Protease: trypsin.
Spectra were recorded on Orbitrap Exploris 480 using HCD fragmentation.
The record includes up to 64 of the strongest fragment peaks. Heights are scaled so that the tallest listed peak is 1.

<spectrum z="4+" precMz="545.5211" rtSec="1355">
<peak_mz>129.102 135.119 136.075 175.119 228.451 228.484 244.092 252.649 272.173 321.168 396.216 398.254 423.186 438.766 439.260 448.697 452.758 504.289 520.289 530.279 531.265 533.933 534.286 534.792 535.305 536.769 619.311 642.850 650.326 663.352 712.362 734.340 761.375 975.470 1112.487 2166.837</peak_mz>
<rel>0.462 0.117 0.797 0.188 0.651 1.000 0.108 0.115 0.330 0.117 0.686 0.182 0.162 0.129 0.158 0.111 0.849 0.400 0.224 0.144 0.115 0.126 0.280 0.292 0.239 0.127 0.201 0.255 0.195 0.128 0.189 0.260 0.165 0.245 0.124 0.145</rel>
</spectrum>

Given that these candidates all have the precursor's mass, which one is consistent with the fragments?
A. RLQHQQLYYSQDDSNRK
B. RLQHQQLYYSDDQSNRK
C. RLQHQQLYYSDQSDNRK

(A)
Series b and y, matched ions: 10 for A, 8 for B and 7 for C.

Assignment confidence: very strong
Ion assignments:
y4	504.289
y4²⁺	252.649
y5	619.311
y6	734.340
y9	1112.487
b3	398.254
b4	535.305
b6²⁺	396.216
b7²⁺	452.758
b8²⁺	534.286
y1-H2O	129.102
y7-NH3²⁺	423.186
b10-H2O²⁺	650.326
int. QD	244.092
Imm-Y	136.075
b8²⁺+i	534.792